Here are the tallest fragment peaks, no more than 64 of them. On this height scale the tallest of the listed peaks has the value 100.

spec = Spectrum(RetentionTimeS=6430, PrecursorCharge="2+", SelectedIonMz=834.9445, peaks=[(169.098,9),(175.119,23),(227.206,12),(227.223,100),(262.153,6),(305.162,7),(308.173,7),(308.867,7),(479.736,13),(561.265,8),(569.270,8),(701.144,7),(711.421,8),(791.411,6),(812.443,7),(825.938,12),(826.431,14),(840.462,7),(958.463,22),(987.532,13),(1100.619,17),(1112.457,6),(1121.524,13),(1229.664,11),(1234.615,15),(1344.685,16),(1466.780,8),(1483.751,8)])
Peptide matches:
- PARDEIFEYIIFR (very high, 99%)
Modifications: none
Chemical formula: C79H117N19O21
Calculated monoisotopic mass: 1667.8671 Da
Precursor mass error: +4.4 ppm
Explained intensity: 59%
Backbone bonds with an ion: 10 of 12
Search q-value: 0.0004
Source protein: Zgc:55673 protein (lsm14b, A8E580)
Species: Danio rerio
Observed mass: 1667.874 Da
Specificity: one end was not made by the enzyme
Order not fixed by the main ion series: P1-A2, I11-F12
Peak assignments:
* 169.098 = b2
* 175.119 = y1
* 305.162 = y2-NH3
* 308.173 = b3-NH3
* 479.736 = b8++
* 561.265 = b9++
* 569.270 = b5
* 711.421 = y5
* 825.938 = parent-H2O++
* 826.431 = parent-NH3++
* 840.462 = y6
* 958.463 = b8
* 987.532 = y7
* 1100.619 = y8
* 1121.524 = b9
* 1229.664 = y9
* 1234.615 = b10
* 1344.685 = y10
* 1483.751 = y11-NH3

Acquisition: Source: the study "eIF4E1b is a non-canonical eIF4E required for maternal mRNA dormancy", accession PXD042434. Source organism: Danio rerio. The sample was digested using trypsin. Acquired with HCD fragmentation.